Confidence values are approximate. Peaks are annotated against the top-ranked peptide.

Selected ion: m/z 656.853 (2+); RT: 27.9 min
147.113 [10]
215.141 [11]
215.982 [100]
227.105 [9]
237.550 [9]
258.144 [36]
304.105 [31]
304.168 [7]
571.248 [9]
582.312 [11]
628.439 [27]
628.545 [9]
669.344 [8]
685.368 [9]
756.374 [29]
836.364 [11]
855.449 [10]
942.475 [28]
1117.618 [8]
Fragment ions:
  582.312 y6
  669.344 y7 +S
  756.374 y8 +S
  855.449 y9 +V
  942.475 y10 +S
  258.144 b3 +SGL
Best match: SGLLSVSSGAAAHR
Confidence: fairly high
Formula: C54H93N19O19; Theoretical neutral mass: 1311.6895 Da; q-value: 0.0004; Protein match: Laminin subunit alpha-4 (LAMA4, A0A3Q1N9E9); Protein positions: 296-309; Organism: Bos taurus; Precursor neutral mass: 1311.691 Da; Residues the ladder does not order: S1-L3, G9-R14

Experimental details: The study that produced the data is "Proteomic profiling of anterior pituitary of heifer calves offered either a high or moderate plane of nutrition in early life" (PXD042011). In terms of species, the sample is from Bos taurus. Sample details: material: anterior pituitary; time: 21 weeks of age. Proteolysis was carried out with trypsin. The fragmentation method was HCD, and the measurements were made on Q Exactive HF.